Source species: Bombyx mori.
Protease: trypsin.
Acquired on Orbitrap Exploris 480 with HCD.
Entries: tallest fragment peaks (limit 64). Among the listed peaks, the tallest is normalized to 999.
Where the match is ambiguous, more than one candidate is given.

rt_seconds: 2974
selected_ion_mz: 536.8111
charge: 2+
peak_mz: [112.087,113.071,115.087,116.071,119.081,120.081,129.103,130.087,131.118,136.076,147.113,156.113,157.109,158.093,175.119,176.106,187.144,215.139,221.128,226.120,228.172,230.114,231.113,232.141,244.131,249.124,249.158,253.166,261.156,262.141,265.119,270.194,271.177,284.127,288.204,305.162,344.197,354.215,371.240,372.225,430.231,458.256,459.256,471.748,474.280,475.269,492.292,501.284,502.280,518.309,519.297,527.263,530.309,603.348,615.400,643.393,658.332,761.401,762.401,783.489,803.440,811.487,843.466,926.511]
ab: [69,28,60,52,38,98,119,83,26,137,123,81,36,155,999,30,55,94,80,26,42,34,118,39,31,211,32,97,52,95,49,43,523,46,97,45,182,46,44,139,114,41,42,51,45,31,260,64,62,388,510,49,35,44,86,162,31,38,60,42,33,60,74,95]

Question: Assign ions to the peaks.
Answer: y1 = 147.113, y2 = 262.141, y4 = 430.231, y7 = 803.440, b2 = 270.194, b4 = 530.309, b5 = 643.393, b7 = 811.487, b8 = 926.511, y1-H2O = 129.103, y1-NH3 = 130.087, y2-H2O = 244.131, b2-NH3 = 253.166, a5 = 615.400, a7 = 783.489, imm(R-NH3) = 112.087, imm(Y) = 136.076

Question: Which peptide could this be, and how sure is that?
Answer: IRPYLPADK
Match confidence: 98%
Close rivals: -

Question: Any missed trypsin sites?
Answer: Missed cleavages: none.

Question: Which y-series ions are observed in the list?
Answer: y1, y2, y4 and y7.

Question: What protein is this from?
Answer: Ubiquitin-like-conjugating enzyme ATG3 (100216351, B7TYK4), residues 63 to 71.